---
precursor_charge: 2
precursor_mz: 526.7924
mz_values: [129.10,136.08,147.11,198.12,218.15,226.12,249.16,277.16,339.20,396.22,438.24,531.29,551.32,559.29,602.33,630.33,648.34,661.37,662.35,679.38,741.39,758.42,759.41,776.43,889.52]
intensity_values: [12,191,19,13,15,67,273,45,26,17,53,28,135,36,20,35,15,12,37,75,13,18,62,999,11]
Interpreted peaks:
mz,ion
129.10,y1-18
136.08,Imm-Y
147.11,y1
198.12,int. PQ-28
218.15,y2
226.12,int. PQ
249.16,a2
277.16,b2
339.20,int. LPQ
396.22,int. PQLG
438.24,y4
551.32,y5
559.29,int. PQLGY
630.33,int. PQLGYA
662.35,y6-17
679.38,y6
759.41,y7-17
776.43,y7
889.52,y8
Candidate peptides:
#1 YLPQLGYAK 99%
Elemental formula: C51H77N11O13; Theoretical neutral mass: 1051.5702 Da; Precursor error: +0.0 ppm; Matched intensity: 95%; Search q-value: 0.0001; Neutral mass: 1051.570 Da; Order not shown by the fragments: G6-Y7

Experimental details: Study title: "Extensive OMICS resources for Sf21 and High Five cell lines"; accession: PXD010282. Species in the dataset: Spodoptera frugiperda and Trichoplusia ni. Sample conditions: strain: High Five; material: cells; extract: tryptic peptides, high pH reversed-phase prefractionated; method: MaxQuant Andromeda peak list, HCD FTMS. Proteins were cut into peptides with trypsin. The peak lists were processed by MaxQuant, which moves fragments of known charge to their 1+ m/z.